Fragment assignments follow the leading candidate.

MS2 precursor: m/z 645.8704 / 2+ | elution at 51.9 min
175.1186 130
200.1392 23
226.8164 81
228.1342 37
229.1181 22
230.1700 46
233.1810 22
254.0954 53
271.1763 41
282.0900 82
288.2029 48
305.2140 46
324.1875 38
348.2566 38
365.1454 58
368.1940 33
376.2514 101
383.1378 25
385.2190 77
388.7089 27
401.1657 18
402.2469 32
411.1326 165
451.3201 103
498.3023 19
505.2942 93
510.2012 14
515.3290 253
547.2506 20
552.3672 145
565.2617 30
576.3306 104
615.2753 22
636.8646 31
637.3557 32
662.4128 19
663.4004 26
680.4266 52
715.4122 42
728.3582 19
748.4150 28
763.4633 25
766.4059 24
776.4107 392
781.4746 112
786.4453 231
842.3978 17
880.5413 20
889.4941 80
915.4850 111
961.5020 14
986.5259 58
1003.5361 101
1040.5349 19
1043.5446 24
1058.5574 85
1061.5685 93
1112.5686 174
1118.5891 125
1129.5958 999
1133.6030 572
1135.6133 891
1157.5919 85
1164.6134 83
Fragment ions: 776.4107 is b5; 515.3290 is y4; 786.4453 is y7; 175.1186 is y1; 915.4850 is y8; 576.3306 is b3; 376.2514 is b1; 1003.5361 is b7; 505.2942 is b2; 889.4941 is b6; 385.2190 is y3-NH3; 288.2029 is y2; 305.2140 is cleaved tag; 715.4122 is y6; 271.1763 is y2-NH3; 348.2566 is a1; 402.2469 is y3; 637.3557 is p-NH3²⁺; 636.8646 is p-H2O²⁺; 748.4150 is a5; 498.3023 is y4-NH3; 401.1657 is internal-EAAE
Best candidate: [TMTpro]-AEAAEINLR (almost certain, 99%)
Modifications: a TMTpro tag on the N-terminus; Molecular formula: C49[13C]7H96N14[15N]2O18; Precursor error: -0.1 ppm; Share of listed intensity explained: 31%; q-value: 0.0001

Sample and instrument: Protein digestion was performed with trypsin. MS/MS acquired on Orbitrap Fusion Lumos.